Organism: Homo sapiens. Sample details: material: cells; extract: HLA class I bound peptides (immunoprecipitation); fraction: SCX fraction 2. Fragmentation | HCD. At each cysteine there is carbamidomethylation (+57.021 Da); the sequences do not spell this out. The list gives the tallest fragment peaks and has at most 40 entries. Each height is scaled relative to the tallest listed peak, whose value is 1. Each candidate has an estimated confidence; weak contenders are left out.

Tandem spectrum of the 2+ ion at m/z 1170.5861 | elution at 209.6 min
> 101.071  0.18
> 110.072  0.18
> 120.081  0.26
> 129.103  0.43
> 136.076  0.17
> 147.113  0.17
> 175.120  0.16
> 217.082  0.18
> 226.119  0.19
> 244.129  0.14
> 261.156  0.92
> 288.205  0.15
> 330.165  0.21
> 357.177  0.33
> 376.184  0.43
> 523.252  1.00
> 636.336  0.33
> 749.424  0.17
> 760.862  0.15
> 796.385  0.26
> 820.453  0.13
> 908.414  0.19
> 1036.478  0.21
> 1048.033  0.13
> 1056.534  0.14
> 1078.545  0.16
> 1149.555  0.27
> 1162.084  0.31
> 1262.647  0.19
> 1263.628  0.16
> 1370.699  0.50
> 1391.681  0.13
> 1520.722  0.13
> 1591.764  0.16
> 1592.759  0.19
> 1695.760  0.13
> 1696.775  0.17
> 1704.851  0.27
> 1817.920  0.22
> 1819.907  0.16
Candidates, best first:
1. IDQLEGDHQLIQ(deam)EALIFDNK, 0.99
Modified residues: deamidation on Q12
Formula: C103H162N26O36
Error: -2.9 ppm
Matched intensity: 77%
Backbone bonds with an ion: 14 of 19
Protein: Alpha-actinin-1 (ACTN1, P12814)
Location: 685-704
Residues the ladder does not order: I1-D2, L4-H8
Identified fragments: 147.11 [y1]; 261.16 [y2]; 376.18 [y3]; 523.25 [y4]; 636.34 [y5]; 749.42 [y6]; 820.45 [y7]; 1078.55 [y9]; 1056.53 [y18++]; 357.18 [b3]; 908.41 [b8]; 1036.48 [b9]; 1149.56 [b10]; 1262.65 [b11]; 1391.68 [b12]; 1520.72 [b13]; 760.86 [b13++]; 1591.76 [b14]; 796.39 [b14++]; 1704.85 [b15]; 1817.92 [b16]; 129.10 [y1-H2O]; 244.13 [y2-NH3]; 1162.08 [precursor-NH3++]; 101.07 [Imm-Q]; 110.07 [Imm-H]; 120.08 [Imm-F]; 1592.76 [b14 isotope]